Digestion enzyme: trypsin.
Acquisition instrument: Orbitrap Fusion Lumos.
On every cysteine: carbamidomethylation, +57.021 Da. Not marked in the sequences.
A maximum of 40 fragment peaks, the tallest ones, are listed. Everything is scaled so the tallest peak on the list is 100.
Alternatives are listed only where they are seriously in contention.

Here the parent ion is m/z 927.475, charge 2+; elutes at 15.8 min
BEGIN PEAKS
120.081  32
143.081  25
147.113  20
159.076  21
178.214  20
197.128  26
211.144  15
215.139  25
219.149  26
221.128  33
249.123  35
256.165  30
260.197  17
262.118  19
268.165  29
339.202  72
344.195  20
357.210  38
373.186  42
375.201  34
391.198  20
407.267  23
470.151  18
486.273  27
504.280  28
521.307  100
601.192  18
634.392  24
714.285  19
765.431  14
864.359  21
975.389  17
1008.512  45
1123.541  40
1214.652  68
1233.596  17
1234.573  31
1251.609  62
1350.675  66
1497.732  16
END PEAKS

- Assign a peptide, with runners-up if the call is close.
  AALTFVQDENMINFIK
P(correct): 0.99
Competing matches: nothing close

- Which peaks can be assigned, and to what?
  m/z 147.113: y1
m/z 260.197: y2
m/z 407.267: y3
m/z 521.307: y4
m/z 634.392: y5
m/z 765.431: y6
m/z 1008.512: y8
m/z 1123.541: y9
m/z 1251.609: y10
m/z 1350.675: y11
m/z 1497.732: y12
m/z 143.081: b2
m/z 256.165: b3
m/z 357.210: b4
m/z 504.280: b5
m/z 1233.596: y10-18
m/z 1234.573: y10-17
m/z 339.202: b4-18
m/z 486.273: b5-18
m/z 197.128: LT-18 internal
m/z 215.139: LT internal
m/z 221.128: TF-28 internal
m/z 249.123: TF internal
m/z 262.118: NF internal
m/z 375.201: FVQ internal
m/z 120.081: Imm-F

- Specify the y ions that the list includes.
  y1, y2, y3, y4, y5, y6, y8, y9, y10, y11 and y12.

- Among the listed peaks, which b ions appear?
  b2, b3, b4 and b5.

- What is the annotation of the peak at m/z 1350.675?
  The signal at m/z 1350.675 is annotated y11: the last 11 residues (VQDENMINFIK), charge 1+.

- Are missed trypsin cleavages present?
  None.